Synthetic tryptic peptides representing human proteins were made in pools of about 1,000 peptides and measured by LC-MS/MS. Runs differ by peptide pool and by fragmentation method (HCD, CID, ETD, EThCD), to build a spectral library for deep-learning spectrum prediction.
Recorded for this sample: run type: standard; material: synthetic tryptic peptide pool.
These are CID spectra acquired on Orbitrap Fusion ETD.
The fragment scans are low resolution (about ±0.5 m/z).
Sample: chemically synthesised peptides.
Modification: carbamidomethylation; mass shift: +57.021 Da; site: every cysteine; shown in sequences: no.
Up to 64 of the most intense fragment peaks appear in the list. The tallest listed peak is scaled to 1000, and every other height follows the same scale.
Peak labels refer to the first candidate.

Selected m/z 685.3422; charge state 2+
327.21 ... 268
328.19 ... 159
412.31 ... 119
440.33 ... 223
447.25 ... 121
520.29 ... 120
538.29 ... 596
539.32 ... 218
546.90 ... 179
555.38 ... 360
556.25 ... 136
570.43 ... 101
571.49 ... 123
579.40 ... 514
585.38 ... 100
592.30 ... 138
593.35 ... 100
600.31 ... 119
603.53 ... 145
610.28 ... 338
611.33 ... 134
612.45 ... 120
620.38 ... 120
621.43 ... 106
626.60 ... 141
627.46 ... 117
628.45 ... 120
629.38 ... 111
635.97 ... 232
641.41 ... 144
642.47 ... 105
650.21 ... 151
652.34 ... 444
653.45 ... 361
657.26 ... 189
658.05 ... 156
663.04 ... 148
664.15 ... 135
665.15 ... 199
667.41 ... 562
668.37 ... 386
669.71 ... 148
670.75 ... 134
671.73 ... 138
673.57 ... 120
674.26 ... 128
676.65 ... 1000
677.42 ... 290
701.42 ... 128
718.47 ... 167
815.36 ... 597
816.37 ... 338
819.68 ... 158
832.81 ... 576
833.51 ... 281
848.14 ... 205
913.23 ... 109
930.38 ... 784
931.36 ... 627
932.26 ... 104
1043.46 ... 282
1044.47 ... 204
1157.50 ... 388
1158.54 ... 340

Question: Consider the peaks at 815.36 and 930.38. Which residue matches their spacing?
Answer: The match is aspartate (D): gap 115.02, residue mass 115.03.

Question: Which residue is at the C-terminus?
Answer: That is histidine (H).

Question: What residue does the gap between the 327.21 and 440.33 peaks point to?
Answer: Delta = 113.12; match: leucine or isoleucine (L/I) (residue mass 113.08).

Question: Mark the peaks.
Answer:
| m/z | ion |
|---|---|
| 538.29 | y5 |
| 652.34 | y6 |
| 815.36 | y7 |
| 930.38 | y8 |
| 1043.46 | y9 |
| 1157.50 | y10 |
| 579.40 | y10++ |
| 635.97 | y11++ |
| 327.21 | b3 |
| 440.33 | b4 |
| 555.38 | b5 |
| 718.47 | b6 |
| 520.29 | y5-H2O |
| 701.42 | b6-NH3 |
| 412.31 | a4 |
| 676.65 | parent-H2O++ |
| 539.32 | y5 isotope |
| 556.25 | b5 isotope |
| 816.37 | y7 isotope |
| 1044.47 | y9 isotope |
| 1158.54 | y10 isotope |

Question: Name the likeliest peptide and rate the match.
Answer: VLNLDYNPLGDH
Assignment confidence: 99%